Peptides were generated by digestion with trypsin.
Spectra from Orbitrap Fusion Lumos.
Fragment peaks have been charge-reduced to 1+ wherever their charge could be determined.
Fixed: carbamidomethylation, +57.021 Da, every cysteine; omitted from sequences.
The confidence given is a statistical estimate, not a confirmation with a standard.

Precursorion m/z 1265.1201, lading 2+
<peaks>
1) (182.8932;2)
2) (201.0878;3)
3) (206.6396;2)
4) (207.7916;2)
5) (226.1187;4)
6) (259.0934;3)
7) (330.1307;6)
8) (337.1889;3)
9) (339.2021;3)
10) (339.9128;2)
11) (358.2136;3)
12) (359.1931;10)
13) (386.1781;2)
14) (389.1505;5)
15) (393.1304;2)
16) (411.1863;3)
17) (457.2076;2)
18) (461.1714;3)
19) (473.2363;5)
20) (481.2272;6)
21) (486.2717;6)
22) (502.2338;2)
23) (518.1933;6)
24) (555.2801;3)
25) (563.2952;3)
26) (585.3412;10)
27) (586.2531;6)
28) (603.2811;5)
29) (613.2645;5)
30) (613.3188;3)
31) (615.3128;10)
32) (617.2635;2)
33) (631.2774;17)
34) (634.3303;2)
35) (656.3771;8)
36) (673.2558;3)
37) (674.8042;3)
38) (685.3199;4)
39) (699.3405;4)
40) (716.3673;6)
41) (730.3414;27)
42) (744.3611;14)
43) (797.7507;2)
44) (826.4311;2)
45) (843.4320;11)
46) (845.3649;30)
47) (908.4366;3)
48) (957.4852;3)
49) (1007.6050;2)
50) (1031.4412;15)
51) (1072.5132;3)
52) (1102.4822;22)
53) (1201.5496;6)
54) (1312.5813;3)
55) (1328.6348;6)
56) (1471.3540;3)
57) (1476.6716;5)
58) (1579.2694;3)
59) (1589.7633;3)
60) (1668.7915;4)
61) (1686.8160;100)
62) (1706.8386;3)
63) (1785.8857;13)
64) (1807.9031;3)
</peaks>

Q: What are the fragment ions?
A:
y3: 359.1931
y4: 473.2363
y6: 615.3128
y7: 730.3414
y8: 845.3649
y9: 1031.4412
y10: 1102.4822
y11: 1201.5496
y13: 1476.6716
y14: 1589.7633
y15: 1686.8160
y16: 1785.8857
b5: 502.2338
b6: 631.2774
b7: 744.3611
b8: 843.4320
y12-NH3: 1312.5813
y15-H2O: 1668.7915
b6-H2O: 613.2645
a6: 603.2811
a7: 716.3673
int AE: 201.0878
int EE: 259.0934
int AEE: 330.1307
int PLF: 358.2136
int GMAE: 389.1505
int MAEE: 461.1714
int PLFQ: 486.2717
int PLFQV: 585.3412
int PLFQVA: 656.3771

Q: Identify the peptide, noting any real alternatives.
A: IGMAEEIVPLFQVAWN[Deamidated]DAANPDK (confident, 99%)

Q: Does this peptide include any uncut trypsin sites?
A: No, none.

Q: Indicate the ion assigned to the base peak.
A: It is y15 at m/z 1686.8160: the last 15 residues (PLFQVAWNDAANPDK), charge 1+.

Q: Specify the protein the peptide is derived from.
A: Acetyl-CoA carboxylase (ACC1, Q00955), residues 1629 to 1651.